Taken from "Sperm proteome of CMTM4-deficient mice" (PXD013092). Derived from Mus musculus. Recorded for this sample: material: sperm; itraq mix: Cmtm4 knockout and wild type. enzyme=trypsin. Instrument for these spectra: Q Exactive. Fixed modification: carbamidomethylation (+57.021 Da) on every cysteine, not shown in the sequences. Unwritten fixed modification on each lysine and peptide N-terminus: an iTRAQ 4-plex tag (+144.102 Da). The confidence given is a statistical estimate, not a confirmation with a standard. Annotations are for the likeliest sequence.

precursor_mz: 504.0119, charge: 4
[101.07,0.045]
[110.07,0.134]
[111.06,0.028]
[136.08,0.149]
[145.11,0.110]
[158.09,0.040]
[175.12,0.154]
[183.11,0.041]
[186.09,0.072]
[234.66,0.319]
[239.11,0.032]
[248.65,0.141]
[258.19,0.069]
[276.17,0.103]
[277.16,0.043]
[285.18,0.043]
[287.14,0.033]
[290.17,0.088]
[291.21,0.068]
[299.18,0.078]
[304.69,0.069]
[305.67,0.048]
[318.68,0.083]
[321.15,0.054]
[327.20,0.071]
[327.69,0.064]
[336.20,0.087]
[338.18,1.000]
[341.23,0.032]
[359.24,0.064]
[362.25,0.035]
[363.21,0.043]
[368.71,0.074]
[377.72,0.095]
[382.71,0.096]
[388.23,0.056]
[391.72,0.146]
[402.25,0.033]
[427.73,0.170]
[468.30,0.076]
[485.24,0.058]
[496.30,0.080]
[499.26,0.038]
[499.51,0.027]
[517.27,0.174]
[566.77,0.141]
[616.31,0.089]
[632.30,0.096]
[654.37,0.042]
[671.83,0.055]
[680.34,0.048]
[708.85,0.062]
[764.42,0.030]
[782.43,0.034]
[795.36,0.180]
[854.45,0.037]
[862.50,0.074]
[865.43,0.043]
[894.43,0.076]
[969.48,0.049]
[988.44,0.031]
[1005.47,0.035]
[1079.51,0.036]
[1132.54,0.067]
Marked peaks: 175.12 is y1 +R, 338.18 is y2 +Y, 363.21 is y4++ +KD, 854.45 is y5 +E, 427.73 is y5++, 969.48 is y6 +D, 485.24 is y6++, 1132.54 is y7 +Y, 566.77 is y7++, 616.31 is y8++ +V, 680.34 is y9++ +Q, 708.85 is y10++ +G, 258.19 is b1 +I, 359.24 is b2 +T, 496.30 is b3 +H, 248.65 is b3++, 299.18 is b4++ +T, 654.37 is b5 +G, 327.69 is b5++, 782.43 is b6 +Q, 391.72 is b6++, 158.09 is y1-NH3, 321.15 is y2-NH3, 671.83 is y9-NH3++, 341.23 is b2-H2O, 290.17 is b4-H2O++, 318.68 is b5-H2O++, 764.42 is b6-H2O, 382.71 is b6-H2O++, 468.30 is a3, 499.51 is prec-H2O++++, 186.09 is internal-GQ, 239.11 is internal-TH, 287.14 is internal-TGQ, 388.23 is internal-KD, 402.25 is internal-EK, 499.26 is internal-DEK-H2O, 517.27 is internal-DEK, 632.30 is internal-DEKD, 101.07 is Imm-Q, 110.07 is Imm-H, 136.08 is Imm-Y, 145.11 is intact tag
Ranked matches:
* ITHTGQVYDEKDYR, firm
Molecular formula: C83[13C]6H137N23[15N]2O28
Calculated mass: 2012.0207 Da
Mass error: -1.1 ppm
Intensity explained: 72%
Cleavages seen: 12 of 13
Protein match: NADH dehydrogenase [ubiquinone] iron-sulfur protein 6, mitochondrial (Ndufs6, P52503)
Protein positions: 31-44